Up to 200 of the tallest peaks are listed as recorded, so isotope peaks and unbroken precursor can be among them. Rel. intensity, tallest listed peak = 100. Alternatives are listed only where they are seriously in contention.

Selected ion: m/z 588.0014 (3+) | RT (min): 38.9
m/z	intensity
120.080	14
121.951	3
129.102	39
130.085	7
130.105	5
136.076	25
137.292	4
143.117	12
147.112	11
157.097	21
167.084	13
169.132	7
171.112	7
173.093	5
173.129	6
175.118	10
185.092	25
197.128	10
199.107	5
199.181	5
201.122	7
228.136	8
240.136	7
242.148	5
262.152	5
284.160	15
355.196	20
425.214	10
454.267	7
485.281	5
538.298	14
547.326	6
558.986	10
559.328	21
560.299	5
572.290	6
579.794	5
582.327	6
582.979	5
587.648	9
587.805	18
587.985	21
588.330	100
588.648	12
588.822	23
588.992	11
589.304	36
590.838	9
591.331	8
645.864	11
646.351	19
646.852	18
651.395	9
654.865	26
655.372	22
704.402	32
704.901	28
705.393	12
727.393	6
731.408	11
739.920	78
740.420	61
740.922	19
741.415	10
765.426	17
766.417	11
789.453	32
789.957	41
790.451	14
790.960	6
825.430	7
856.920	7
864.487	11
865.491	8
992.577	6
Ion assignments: 739.920 y13++, 740.420 y13++ M+1, 789.957 y14++ M+1, 704.402 y12++, 789.453 y14++, 704.901 y12++ M+1, 654.865 y11++, 136.076 immonium Y, 185.092 b2, 655.372 y11++ M+1, 157.097 a2, 355.196 b4, 646.351 y11-NH3++, 740.922 y13++ M+2, 646.852 y11-NH3++ M+1, 765.426 y6, 284.160 b3, 538.298 y4, 167.084 b2-H2O, 143.117 VA-CO internal, 645.864 y11-H2O++, 731.408 y13-NH3++, 864.487 y7, 175.118 y1, 558.986 y15+++, 425.214 y3, 197.128 PV internal, 590.838 y10++, 865.491 y7 M+1, 228.136 VQ internal, 169.132 PV-CO internal, 454.267 b5, 171.112 VA internal, 992.577 y8, 547.326 y9++, 582.327 b6, 262.152 y2
Candidate: SPVAVQSTKVNLLYSR
Estimated confidence: firm
PTMs: none
Chemical formula: C78H132N22O24
Monoisotopic mass: 1760.9785 Da
Mass error: +2.2 ppm
Matched intensity: 58%
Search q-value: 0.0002
Species: Homo sapiens
Measured neutral mass: 1760.982 Da
Residues the ladder does not order: N11-L12

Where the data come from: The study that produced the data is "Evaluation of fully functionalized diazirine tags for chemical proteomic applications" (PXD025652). Sample source (organism): Homo sapiens. Cleaved with trypsin. For these measurements the instrument was Orbitrap Fusion Lumos and fragmentation was done by HCD.